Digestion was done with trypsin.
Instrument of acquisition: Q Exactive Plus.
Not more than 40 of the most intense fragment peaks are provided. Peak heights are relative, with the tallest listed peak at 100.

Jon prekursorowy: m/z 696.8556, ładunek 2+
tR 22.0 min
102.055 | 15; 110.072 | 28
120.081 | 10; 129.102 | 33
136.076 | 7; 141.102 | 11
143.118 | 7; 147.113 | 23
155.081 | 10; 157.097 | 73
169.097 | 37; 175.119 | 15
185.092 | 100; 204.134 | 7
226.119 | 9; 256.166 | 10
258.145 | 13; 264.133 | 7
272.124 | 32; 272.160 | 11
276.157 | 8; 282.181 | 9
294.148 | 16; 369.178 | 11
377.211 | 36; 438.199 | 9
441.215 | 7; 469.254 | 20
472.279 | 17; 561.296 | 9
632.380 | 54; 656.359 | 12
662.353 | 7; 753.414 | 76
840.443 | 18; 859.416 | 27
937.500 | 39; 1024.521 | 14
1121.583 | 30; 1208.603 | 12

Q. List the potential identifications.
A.
1. SPSPSPSPPSPVEK: almost certain

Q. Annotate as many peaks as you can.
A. immonium E (102.055); y1-18 (129.102); y1 (147.113); a2 (157.097); b2 (185.092); y2-18 (258.145); b3 (272.124); y2 (276.157); b4 (369.178); y7^2 (377.211); b5-18 (438.199); y9^2 (469.254); y4 (472.279); y11^2 (561.296); y6 (656.359); y7 (753.414); y8 (840.443); y9 (937.500); y10 (1024.521); y11 (1121.583)

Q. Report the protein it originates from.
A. Microtubule associated protein 1B (A0A8C0QL07), residues 1365 to 1378 (other genes whose proteins hold it: 3).

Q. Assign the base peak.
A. The signal at m/z 185.092 corresponds to b2, namely the first 2 residues (SP), charge 1+.

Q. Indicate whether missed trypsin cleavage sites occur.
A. No missed cleavages.

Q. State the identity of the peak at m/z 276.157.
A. Assignment for m/z 276.157: y2, i.e. the last 2 residues (EK), charge 1+.